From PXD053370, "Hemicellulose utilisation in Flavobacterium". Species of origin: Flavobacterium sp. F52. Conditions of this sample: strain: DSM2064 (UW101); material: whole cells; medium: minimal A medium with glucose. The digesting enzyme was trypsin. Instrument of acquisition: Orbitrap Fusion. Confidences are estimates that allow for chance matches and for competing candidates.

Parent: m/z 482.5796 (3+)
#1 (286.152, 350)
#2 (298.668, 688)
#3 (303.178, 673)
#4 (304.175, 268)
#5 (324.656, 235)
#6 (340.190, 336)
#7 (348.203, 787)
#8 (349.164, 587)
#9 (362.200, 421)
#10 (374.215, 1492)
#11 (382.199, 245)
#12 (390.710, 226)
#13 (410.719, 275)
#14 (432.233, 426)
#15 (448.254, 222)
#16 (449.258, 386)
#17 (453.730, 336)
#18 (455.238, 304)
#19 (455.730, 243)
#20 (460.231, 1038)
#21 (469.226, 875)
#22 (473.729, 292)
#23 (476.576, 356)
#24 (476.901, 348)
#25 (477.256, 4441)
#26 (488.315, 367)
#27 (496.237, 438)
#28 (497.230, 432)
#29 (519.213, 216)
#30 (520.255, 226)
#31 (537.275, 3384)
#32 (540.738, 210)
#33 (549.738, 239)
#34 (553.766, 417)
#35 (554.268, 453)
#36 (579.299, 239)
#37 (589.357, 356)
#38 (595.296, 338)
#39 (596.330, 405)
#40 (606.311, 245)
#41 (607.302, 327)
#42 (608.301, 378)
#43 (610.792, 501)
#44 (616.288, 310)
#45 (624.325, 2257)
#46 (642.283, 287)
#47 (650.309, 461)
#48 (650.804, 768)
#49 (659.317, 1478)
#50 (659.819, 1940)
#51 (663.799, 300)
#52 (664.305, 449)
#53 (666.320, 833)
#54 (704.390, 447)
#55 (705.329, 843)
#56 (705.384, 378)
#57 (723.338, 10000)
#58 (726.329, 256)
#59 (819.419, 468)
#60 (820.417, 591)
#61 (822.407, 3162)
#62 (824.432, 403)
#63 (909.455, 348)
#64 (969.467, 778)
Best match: KPNHFVGEYAQR
Certainty: 99%
Elemental formula: C65H96N20O18
Precursor mass error: -2.9 ppm
Matched intensity: 77%
Bond coverage: 10 of 11
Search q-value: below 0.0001
Order not fixed by the main ion series: Q11-R12
Fragment assignments: 286.152 y2-NH3, 303.178 y2, 324.656 y5-H2O^2+, 362.200 b6^2+, 374.215 y3, 382.199 b7-NH3^2+, 390.710 b7^2+, 449.258 a4, 455.238 b8^2+, 460.231 b4-NH3, 476.576 parent-H2O^3+, 476.901 parent-NH3^3+, 477.256 b4, 520.255 y4-NH3, 537.275 y4, 553.766 y9^2+, 554.268 y9^2+ isotope, 595.296 int. PNHFV, 596.330 a5, 606.311 b5-H2O, 607.302 b5-NH3, 610.792 y10^2+, 624.325 b5, 650.309 y11-H2O^2+, 650.804 y11-NH3^2+, 659.317 y11^2+, 659.819 y11^2+ isotope, 666.320 y5, 705.329 y6-H2O, 705.384 b6-H2O, 723.338 y6, 822.407 y7, 909.455 b8, 969.467 y8